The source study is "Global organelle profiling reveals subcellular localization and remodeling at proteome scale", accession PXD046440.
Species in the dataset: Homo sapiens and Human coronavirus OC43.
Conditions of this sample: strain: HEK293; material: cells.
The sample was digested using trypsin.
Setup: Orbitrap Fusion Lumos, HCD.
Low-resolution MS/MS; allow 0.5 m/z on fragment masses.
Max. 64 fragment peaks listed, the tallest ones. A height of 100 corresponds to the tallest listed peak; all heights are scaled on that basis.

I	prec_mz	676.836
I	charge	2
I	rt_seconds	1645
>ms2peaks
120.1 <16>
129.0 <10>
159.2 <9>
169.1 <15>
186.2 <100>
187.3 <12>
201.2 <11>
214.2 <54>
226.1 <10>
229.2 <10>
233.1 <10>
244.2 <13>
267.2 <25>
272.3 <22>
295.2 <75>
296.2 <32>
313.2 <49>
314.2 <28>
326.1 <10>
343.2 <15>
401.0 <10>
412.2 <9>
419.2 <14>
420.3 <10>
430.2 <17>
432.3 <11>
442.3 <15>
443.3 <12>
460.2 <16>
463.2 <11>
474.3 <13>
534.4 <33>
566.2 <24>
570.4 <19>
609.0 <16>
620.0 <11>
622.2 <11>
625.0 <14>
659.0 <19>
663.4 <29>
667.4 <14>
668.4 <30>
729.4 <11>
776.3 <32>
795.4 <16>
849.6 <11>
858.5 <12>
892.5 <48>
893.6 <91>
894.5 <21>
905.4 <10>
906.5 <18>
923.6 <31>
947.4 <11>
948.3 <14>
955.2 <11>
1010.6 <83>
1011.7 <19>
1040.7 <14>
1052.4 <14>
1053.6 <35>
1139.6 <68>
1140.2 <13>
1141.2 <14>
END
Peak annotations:
| m/z | ion |
|---|---|
| 463.2 | y(3) +C(cam)RK |
| 534.4 | y(4) +A |
| 663.4 | y(5) +E |
| 776.3 | y(6) +L |
| 923.6 | y(7) +F |
| 1010.6 | y(8) +S |
| 1139.6 | y(9) +E |
| 570.4 | y(9)++ |
| 620.0 | y(10)++ +V |
| 214.2 | b(2) +NV |
| 343.2 | b(3) +E |
| 430.2 | b(4) +S |
| 906.5 | y(7)-NH3 |
| 326.1 | b(3)-NH3 |
| 412.2 | b(4)-H2O |
| 186.2 | a(2) |
| 120.1 | immonium F |
| 1011.7 | y(8) isotope |
Likeliest peptide: NVESFLEAC(cam)RK 0.99
Monoisotopic mass: 1351.6554 Da; Matched intensity: 39%; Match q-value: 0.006; Protein's organism: Homo sapiens; Neutral mass: 1351.657 Da